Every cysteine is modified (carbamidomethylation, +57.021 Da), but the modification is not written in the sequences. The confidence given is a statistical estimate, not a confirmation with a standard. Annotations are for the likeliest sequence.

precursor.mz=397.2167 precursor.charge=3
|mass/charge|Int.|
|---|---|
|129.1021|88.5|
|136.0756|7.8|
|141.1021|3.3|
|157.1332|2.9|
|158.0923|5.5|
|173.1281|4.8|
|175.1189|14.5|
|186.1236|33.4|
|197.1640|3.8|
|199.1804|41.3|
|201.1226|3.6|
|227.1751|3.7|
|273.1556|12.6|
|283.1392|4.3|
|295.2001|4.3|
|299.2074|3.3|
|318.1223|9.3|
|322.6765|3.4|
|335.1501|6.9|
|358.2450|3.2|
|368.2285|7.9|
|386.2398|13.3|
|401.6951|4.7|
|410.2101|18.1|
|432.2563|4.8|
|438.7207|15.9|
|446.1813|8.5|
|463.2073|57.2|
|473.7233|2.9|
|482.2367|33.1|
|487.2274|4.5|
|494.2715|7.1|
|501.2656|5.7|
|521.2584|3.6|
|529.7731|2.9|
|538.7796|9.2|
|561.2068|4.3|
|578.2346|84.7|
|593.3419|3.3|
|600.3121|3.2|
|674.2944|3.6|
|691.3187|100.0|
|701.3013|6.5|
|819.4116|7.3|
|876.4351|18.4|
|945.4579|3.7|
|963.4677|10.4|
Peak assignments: 175.1189 -> y1; 335.1501 -> y2; 463.2073 -> y3; 578.2346 -> y4; 691.3187 -> y5; 819.4116 -> y6; 410.2101 -> y6++; 876.4351 -> y7; 438.7207 -> y7++; 963.4677 -> y8; 482.2367 -> y8++; 538.7796 -> y9++; 227.1751 -> b2; 158.0923 -> y1-NH3; 318.1223 -> y2-NH3; 446.1813 -> y3-NH3; 561.2068 -> y4-NH3; 674.2944 -> y5-NH3; 401.6951 -> y6-NH3++; 945.4579 -> y8-H2O; 473.7233 -> y8-NH3++; 529.7731 -> y9-H2O++; 199.1804 -> a2; 173.1281 -> int. LS-CO; 186.1236 -> int. GK; 201.1226 -> int. LS; 273.1556 -> int. SGK; 299.2074 -> int. GKI; 386.2398 -> int. LSGK
Top hit: ILSGKIDQCR
Match probability: 0.99
PTMs: only the fixed ones
Molecular formula: C49H88N16O16S
Calculated monoisotopic mass: 1188.6285 Da
Error: -0.2 ppm
Share of listed intensity explained: 76%
Backbone bonds with an ion: 9 of 9
From protein: SUMO-activating enzyme subunit 2 (UBA2, Q9UBT2)
Taxon: Homo sapiens
Residues whose order the peaks leave open: none

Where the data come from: The sample comes from Homo sapiens. Sample conditions: clinical group: histologically normal; time: fetal; material: ovary; extract: basic reversed-phase peptide fractionation; method: basic reversed-phase fractionation, LTQ Orbitrap Elite; fraction: 12. Digestion enzyme: trypsin. Fragment ions were generated by HCD.